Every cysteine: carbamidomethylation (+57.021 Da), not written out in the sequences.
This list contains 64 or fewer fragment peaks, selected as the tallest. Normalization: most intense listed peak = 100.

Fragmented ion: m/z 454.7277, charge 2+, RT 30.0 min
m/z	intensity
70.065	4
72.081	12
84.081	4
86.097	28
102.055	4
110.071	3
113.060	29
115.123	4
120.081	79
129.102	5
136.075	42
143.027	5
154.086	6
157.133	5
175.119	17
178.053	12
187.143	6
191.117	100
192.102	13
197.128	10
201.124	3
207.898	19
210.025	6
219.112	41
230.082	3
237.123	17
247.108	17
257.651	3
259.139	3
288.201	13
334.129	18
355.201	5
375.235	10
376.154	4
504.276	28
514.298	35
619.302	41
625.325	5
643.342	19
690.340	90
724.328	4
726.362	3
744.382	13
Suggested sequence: AFADEVTR, 0.99
Formula: C39H61N11O14 | Theoretical neutral mass: 907.4399 Da | Intensity explained: 54% | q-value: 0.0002 | Measured neutral mass: 907.441 Da | Residues the ladder does not order: A1-F2, V6-T7
Fragment ions: 72.08 = immonium V; 102.06 = immonium E; 120.08 = immonium F; 175.12 = y1+; 191.12 = a2+; 201.12 = int(VT); 219.11 = b2+; 259.14 = y2-NH3+; 375.24 = y3+; 504.28 = y4+; 619.30 = y5+; 690.34 = y6+

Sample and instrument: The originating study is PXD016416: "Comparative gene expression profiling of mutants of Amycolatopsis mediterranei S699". Sample: Amycolatopsis mediterranei S699. Experimental condition: material: cells. Digestion was done with trypsin. These spectra were measured on Q Exactive.